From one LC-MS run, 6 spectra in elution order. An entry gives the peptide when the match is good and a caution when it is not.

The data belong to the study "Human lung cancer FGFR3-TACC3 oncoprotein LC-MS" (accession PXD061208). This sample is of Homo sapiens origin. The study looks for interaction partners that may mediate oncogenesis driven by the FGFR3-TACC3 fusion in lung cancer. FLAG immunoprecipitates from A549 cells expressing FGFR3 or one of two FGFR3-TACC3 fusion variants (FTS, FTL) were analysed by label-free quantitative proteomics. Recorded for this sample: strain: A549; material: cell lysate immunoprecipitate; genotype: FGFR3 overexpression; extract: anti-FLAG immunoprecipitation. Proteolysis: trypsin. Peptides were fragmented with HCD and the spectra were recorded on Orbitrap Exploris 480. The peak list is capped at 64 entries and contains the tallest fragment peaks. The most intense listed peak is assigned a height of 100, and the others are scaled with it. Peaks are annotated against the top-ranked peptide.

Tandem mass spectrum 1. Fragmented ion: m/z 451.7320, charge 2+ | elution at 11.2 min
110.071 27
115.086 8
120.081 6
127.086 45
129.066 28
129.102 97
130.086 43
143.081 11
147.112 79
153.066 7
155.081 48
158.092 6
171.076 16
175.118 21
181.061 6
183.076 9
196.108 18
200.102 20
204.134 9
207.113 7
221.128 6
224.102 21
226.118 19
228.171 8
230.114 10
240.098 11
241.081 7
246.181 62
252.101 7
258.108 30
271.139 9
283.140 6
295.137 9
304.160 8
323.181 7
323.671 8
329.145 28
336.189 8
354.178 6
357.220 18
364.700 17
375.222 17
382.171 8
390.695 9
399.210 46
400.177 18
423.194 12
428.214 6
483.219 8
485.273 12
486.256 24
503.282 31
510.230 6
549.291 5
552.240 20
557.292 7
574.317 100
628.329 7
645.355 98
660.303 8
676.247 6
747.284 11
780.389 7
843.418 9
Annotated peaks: y(1) at 147.112, y(2) at 246.181, y(3) at 375.222, y(4) at 503.282, y(5) at 574.317, y(6) at 645.355, y(6)^2 at 323.181, y(7)^2 at 364.700, b(3) at 258.108, b(4) at 329.145, y(1)-H2O at 129.102, y(1)-NH3 at 130.086, y(2)-H2O at 228.171, y(4)-H2O at 485.273, y(4)-NH3 at 486.256, y(5)-NH3 at 557.292, y(6)-NH3 at 628.329, y(8)-H2O^2 at 399.210, b(3)-H2O at 240.098, b(5)-H2O at 382.171, b(6)-H2O at 510.230, a(3) at 230.114, internal AA-CO at 115.086, internal T(-h2o)A-CO at 127.086, internal AA at 143.081, internal ST(-h2o)-H2O at 153.066, internal T(-h2o)A at 155.081, internal ST(-h2o) at 171.076, internal AQ at 200.102, internal T(-h2o)AA at 226.118, internal AAQ at 271.139, internal T(-h2o)AAQ at 354.178, internal AQEV at 428.214
Likeliest peptide: SST(-h2o)AAQEVK - medium or S(-h2o)STAAQEVK - very low or SS(-h2o)TAAQEVK - very low

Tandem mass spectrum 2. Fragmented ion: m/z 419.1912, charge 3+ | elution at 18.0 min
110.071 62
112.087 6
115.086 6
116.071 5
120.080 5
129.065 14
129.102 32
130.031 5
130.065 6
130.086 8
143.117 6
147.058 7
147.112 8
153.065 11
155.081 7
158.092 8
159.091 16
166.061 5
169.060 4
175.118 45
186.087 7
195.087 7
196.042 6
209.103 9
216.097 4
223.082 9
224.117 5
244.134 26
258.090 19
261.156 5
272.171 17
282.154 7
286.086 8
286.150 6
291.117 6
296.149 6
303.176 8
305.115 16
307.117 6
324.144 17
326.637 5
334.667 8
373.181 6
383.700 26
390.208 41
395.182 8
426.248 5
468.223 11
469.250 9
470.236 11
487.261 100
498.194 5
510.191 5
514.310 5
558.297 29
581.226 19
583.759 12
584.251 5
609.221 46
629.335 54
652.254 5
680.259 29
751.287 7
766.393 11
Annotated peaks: y(1) at 175.118, y(2) at 303.176, y(3) at 390.208, y(4) at 487.261, y(4)^2 at 244.134, y(5) at 558.297, y(6) at 629.335, y(7) at 766.393, y(7)^2 at 383.700, y(1)-NH3 at 158.092, y(2)-NH3 at 286.150, y(3)-NH3 at 373.181, y(4)-H2O at 469.250, y(4)-NH3 at 470.236, y(8)-NH3^2 at 468.223, b(2)-H2O at 286.086, b(4)-H2O at 609.221, b(4)-H2O^2 at 305.115, b(5)-H2O at 680.259, internal HA at 209.103, internal SQ at 216.097, internal WH-CO at 296.149, internal WH at 324.144, internal WHA at 395.182, imm H at 110.071, imm R-NH3 at 112.087, imm W at 159.091
Likeliest peptide: EC[+71.0371]WHAAPSQR - fairly high

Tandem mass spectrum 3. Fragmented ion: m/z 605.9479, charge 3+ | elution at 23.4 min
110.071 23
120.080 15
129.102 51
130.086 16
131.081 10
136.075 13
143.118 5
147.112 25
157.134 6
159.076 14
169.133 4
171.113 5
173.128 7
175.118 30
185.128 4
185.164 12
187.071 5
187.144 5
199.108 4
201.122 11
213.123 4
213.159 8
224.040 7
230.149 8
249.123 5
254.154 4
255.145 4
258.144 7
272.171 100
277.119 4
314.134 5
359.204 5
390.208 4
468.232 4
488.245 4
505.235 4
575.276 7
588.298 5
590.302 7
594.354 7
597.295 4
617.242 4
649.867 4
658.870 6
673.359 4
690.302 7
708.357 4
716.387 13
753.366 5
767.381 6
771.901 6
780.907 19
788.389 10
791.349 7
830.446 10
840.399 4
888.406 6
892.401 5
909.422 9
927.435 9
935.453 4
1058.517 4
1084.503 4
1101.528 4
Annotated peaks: y(1) at 175.118, y(2) at 272.171, y(4) at 488.245, y(5) at 575.276, y(6) at 690.302, y(7) at 791.349, y(8) at 888.406, b(6) at 590.302, b(7) at 753.366, b(8) at 840.399, b(9) at 927.435, y(2)-NH3 at 255.145, b(9)-H2O at 909.422, internal PTD at 314.134, internal PTDSTD at 617.242, imm H at 110.071, imm Y at 136.075
Likeliest peptide: ANGPHLYSSPTDSTDPR at M+1 - high

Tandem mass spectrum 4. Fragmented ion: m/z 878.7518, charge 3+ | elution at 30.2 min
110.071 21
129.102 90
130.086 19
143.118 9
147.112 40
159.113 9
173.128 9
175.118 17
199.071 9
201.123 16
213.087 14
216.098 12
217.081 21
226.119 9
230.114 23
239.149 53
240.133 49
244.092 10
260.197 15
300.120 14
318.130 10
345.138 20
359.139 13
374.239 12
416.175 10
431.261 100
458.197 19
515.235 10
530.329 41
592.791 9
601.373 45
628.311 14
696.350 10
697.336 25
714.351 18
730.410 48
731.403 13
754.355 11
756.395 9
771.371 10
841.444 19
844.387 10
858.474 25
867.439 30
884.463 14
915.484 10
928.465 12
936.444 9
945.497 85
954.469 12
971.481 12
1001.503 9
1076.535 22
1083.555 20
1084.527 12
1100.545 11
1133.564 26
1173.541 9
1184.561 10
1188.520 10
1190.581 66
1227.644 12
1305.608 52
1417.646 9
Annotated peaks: y(1) at 147.112, y(2) at 260.197, y(3) at 374.239, y(4) at 431.261, y(5) at 530.329, y(6) at 601.373, y(7) at 730.410, y(8) at 858.474, y(9) at 945.497, y(10) at 1076.535, y(11) at 1133.564, y(12) at 1190.581, y(13) at 1305.608, b(6) at 714.351, b(7) at 771.371, b(8) at 884.463, b(9) at 971.481, b(10) at 1100.545, y(1)-H2O at 129.102, y(1)-NH3 at 130.086, y(8)-NH3 at 841.444, y(9)-NH3 at 928.465, y(12)-NH3 at 1173.541, b(2)-H2O at 239.149, b(2)-NH3 at 240.133, b(6)-H2O at 696.350, b(6)-NH3 at 697.336, b(7)-NH3 at 754.355, b(8)-NH3 at 867.439, b(9)-NH3 at 954.469, b(11)-NH3 at 1184.561, b(11)-NH3^2 at 592.791, internal LS-CO at 173.128, internal SE-H2O at 199.071, internal LS at 201.123, internal SQ at 216.098, internal SE at 217.081, internal TQ at 230.114, internal QN(deam) at 244.092, internal SET-H2O at 300.120, internal SET at 318.130, internal TQN(deam) at 345.138, internal PM(ox)N at 359.139, internal SQEA at 416.175, internal PM(ox)NVGL at 628.311
Likeliest peptide: QKPM(ox)NVGLSETQN(deam)GGMSQEAVGNIK - fairly high or QKP(ox)MNVGLSETQN(deam)GGMSQEAVGNIK - very low

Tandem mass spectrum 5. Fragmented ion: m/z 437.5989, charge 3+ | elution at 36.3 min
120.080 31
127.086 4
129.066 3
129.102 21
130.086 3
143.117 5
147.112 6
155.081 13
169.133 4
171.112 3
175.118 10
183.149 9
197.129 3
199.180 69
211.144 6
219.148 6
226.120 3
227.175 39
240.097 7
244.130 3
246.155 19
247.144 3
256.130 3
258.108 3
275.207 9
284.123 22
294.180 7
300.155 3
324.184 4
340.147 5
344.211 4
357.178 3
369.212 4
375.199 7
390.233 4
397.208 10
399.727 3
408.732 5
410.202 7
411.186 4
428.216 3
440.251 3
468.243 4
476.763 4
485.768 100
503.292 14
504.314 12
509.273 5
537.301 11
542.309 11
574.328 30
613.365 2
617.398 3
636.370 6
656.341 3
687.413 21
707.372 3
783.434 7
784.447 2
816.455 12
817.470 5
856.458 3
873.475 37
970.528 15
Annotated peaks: y(1) at 175.118, y(2) at 246.155, y(3) at 375.199, y(6) at 873.475, y(7) at 970.528, y(7)^2 at 485.768, y(7)^3 at 324.184, y(8)^2 at 542.309, b(2) at 227.175, y(6)-NH3 at 856.458, y(7)-H2O^2 at 476.763, a(2) at 199.180, internal IP-CO at 183.149, internal IP at 211.144
Likeliest peptide: LLIPRWREAR at M+1 - high

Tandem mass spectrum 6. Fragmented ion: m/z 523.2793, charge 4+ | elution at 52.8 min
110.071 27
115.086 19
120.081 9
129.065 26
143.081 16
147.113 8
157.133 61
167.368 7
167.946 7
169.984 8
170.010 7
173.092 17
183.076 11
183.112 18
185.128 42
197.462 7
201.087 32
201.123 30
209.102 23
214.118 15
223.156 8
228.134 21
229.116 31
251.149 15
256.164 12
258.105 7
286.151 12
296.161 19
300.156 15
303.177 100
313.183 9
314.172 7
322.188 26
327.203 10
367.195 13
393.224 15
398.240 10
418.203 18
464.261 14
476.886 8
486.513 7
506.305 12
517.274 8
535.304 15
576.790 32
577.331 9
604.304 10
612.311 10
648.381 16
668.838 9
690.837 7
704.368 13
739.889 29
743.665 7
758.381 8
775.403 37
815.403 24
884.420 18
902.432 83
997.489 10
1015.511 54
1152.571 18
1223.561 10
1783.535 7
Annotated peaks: y(2) at 303.177, y(3) at 418.203, y(4) at 517.274, y(5) at 604.304, y(7) at 758.381, y(8) at 815.403, y(9) at 902.432, y(10) at 1015.511, y(11) at 1152.571, y(11)^2 at 576.790, y(12)^2 at 612.311, y(14)^2 at 704.368, y(15)^2 at 739.889, y(16)^2 at 775.403, b(2) at 129.065, b(3) at 228.134, y(2)-NH3 at 286.151, y(9)-H2O at 884.420, internal AA-CO at 115.086, internal AA at 143.081, internal AL-CO at 157.133, internal EA-CO at 173.092, internal EA-H2O at 183.076, internal IS-H2O at 183.112, internal AL at 185.128, internal EA at 201.087, internal IS at 201.123, internal AH at 209.102, internal AAA at 214.118, internal HI-CO at 223.156, internal VE at 229.116, internal HI at 251.149, internal ALA at 256.164, internal EAL-H2O at 296.161, internal AVE at 300.156, internal EAL at 314.172, internal LAH at 322.188, internal ALAA at 327.203, internal ALAH at 393.224, imm H at 110.071
Likeliest peptide: GAVEALAAALAHISGAT(-h2o)SVDQR - fairly high